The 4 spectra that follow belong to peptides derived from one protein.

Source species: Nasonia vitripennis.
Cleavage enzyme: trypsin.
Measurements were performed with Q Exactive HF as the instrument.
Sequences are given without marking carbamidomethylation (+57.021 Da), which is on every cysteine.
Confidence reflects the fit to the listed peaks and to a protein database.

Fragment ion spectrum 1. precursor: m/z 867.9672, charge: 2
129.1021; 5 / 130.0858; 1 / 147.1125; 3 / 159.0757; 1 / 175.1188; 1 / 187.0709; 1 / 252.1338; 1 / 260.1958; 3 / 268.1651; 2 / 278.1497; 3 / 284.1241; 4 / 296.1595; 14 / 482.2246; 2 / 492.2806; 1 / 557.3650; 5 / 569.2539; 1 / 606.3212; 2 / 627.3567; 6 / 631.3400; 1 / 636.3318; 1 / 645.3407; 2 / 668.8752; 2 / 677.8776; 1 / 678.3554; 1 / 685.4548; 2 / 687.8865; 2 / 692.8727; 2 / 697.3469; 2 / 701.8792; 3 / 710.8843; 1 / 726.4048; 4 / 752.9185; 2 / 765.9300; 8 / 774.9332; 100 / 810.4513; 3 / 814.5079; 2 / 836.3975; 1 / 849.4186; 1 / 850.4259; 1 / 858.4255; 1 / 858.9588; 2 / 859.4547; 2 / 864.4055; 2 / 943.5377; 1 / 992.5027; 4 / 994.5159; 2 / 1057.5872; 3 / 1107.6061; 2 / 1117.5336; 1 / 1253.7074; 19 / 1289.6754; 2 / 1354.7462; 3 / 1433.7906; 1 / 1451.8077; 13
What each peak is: 147.1125 [y1], 260.1958 [y2], 557.3650 [y5], 685.4548 [y6], 814.5079 [y7], 943.5377 [y8], 1057.5872 [y9], 1253.7074 [y11], 627.3567 [y11^2], 1354.7462 [y12], 677.8776 [y12^2], 1451.8077 [y13], 726.4048 [y13^2], 774.9332 [y14^2], 810.4513 [y15^2], 187.0709 [b2], 284.1241 [b3], 482.2246 [b5], 129.1021 [y1-18], 130.0858 [y1-17], 668.8752 [y12-18^2], 1433.7906 [y13-18], 765.9300 [y14-18^2], 159.0757 [a2], 858.9588 [p-18^2], 859.4547 [p-17^2], 278.1497 [int(PPT-18)], 296.1595 [int(PPT)], 492.2806 [int(PPTPV)], 569.2539 [int(PVNEE)], 606.3212 [int(PPTPVN)], 697.3469 [int(PVNEEK)]
Proposed sequence: DAPPTPVNEEKPTVIK, 0.99

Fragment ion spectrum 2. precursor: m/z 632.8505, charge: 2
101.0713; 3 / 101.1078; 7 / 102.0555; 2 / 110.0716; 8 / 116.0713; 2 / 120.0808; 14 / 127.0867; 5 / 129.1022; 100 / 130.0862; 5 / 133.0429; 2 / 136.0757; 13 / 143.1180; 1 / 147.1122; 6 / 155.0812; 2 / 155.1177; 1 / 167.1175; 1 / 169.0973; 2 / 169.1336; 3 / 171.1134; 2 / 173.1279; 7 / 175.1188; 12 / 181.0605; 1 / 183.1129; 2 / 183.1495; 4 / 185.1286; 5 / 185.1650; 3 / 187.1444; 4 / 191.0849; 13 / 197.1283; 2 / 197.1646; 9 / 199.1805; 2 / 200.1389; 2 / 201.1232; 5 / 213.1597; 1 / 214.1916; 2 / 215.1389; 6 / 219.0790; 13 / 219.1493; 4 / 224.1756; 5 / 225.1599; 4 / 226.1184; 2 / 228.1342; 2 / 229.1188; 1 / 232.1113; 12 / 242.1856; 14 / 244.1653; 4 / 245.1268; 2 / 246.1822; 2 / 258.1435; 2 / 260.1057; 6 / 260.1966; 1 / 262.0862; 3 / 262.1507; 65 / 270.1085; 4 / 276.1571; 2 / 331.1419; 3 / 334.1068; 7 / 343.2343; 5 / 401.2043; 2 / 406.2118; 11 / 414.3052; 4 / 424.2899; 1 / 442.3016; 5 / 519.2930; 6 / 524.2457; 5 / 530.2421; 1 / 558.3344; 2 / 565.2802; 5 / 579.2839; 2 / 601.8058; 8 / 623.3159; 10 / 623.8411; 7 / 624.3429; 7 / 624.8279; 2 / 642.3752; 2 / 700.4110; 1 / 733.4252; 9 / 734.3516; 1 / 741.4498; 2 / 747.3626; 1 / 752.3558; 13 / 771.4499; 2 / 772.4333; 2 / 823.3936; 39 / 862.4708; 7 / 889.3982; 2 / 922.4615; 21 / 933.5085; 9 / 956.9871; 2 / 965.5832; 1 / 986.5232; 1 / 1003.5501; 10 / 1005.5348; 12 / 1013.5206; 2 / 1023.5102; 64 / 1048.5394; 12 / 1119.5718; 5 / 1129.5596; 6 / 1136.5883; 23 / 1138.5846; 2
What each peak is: 175.1188 [y1], 262.1507 [y2], 524.2457 [y4], 623.3159 [y5], 752.3558 [y6], 823.3936 [y7], 922.4615 [y8], 1023.5102 [y9], 1136.5883 [y10], 242.1856 [b2], 343.2343 [b3], 442.3016 [b4], 642.3752 [b6], 741.4498 [b7], 1003.5501 [b9], 245.1268 [y2-17], 734.3516 [y6-18], 1119.5718 [y10-17], 224.1756 [b2-18], 225.1599 [b2-17], 424.2899 [b4-18], 986.5232 [b9-17], 101.1078 [a1], 214.1916 [a2], 414.3052 [a4], 623.8411 [p-18^2], 143.1180 [int(VA-28)], 171.1134 [int(VA)], 173.1279 [int(TV-28)], 183.1129 [int(TV-18)], 187.1444 [int(LT-28)], 197.1283 [int(LT-18)], 201.1232 [int(TV)], 215.1389 [int(LT)], 229.1188 [int(EV)], 401.2043 [int(TVAE)], 102.0555 [imm. E], 120.0808 [imm. F], 624.3429 [p-18^2 M+1]
Proposed sequence: KLTVAEVFDSR, 0.99
Likely co-fragmented peptide: M(ox)ADAETLICVK (2+), giving 147.1122 [y1], 219.0790 [b2], 246.1822 [y2], 334.1068 [b3], 406.2118 [y3], 519.2930 [y4], 733.4252 [y6], 862.4708 [y7], 933.5085 [y8], 1048.5394 [y9]

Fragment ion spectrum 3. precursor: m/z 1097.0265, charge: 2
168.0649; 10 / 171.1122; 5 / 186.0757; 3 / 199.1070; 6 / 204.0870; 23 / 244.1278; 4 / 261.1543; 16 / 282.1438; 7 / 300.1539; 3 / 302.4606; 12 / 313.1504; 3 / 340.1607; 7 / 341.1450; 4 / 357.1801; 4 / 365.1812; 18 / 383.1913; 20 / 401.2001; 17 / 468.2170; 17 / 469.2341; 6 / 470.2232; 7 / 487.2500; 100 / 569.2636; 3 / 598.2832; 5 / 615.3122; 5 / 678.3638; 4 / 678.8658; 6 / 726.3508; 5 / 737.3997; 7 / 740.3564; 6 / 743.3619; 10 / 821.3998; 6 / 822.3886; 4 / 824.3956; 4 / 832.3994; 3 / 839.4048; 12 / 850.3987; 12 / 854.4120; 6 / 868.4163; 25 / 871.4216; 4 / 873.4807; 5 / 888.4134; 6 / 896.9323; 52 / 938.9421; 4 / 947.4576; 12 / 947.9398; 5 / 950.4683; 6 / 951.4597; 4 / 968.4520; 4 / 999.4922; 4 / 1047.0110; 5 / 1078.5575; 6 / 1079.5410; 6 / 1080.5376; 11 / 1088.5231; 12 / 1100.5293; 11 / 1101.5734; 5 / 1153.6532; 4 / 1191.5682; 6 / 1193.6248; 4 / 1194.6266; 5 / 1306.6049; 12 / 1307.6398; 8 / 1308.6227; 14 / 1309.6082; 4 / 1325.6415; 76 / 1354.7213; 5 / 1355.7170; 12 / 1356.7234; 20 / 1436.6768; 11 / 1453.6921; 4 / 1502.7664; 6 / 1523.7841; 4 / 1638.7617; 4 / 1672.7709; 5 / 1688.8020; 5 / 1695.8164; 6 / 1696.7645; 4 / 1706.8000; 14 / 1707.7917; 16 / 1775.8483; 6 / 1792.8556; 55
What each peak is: 261.1543 [y2], 487.2500 [y4], 615.3122 [y5], 743.3619 [y6], 871.4216 [y7], 999.4922 [y8], 1100.5293 [y9], 1325.6415 [y11], 1453.6921 [y12], 1638.7617 [y14], 1695.8164 [y15], 1792.8556 [y16], 896.9323 [y16^2], 947.4576 [y17^2], 199.1070 [b2], 300.1539 [b3], 401.2001 [b4], 740.3564 [b8], 868.4163 [b9], 1706.8000 [b16], 244.1278 [y2-17], 469.2341 [y4-18], 470.2232 [y4-17], 598.2832 [y5-17], 726.3508 [y6-17], 854.4120 [y7-17], 1307.6398 [y11-18], 1308.6227 [y11-17], 1436.6768 [y12-17], 839.4048 [y15-18^2], 1775.8483 [y16-17], 888.4134 [y16-17^2], 938.9421 [y17-17^2], 282.1438 [b3-18], 383.1913 [b4-18], 850.3987 [b9-18], 1688.8020 [b16-18], 171.1122 [a2], 1088.5231 [p-17^2], 313.1504 [int(TPGG)], 340.1607 [int(PGGQ)], 341.1450 [int(PEN)], 468.2170 [int(PGGQQ)], 1707.7917 [b16 M+1]
Proposed sequence: TPTTPGGQQPQTQQQQPENK, 0.99

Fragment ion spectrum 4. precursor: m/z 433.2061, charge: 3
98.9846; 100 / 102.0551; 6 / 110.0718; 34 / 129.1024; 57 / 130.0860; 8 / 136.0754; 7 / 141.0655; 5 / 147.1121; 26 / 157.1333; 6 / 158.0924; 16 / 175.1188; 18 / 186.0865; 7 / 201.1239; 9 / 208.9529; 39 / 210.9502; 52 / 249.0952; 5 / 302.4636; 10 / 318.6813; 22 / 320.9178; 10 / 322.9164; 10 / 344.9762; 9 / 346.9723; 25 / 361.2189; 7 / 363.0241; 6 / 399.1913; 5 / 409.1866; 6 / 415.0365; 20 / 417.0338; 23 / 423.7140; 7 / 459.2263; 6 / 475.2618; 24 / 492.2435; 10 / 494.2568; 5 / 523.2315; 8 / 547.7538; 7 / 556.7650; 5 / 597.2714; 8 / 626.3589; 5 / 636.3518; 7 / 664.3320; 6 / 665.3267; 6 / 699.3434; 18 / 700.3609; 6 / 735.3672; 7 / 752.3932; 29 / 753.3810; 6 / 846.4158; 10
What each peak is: 175.1188 [y1], 361.2189 [y3], 475.2618 [y4], 846.4158 [y7], 423.7140 [y7^2], 492.2435 [y8^2], 556.7650 [y9^2], 186.0865 [b2], 547.7538 [y9-18^2], 158.0924 [a2], 102.0551 [imm. E], 110.0718 [imm. H]
Proposed sequence: NAEHFSHNSVR, 0.99

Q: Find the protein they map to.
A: Serine/threonine-protein phosphatase (100118015, A0A7M7IWT6).

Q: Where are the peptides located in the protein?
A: KLTVAEVFDSR (26-36), NAEHFSHNSVR (243-253), DAPPTPVNEEKPTVIK (491-506), TPTTPGGQQPQTQQQQPENK (507-526).

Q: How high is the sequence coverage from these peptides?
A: covered=58; length=536 residues; coverage=11%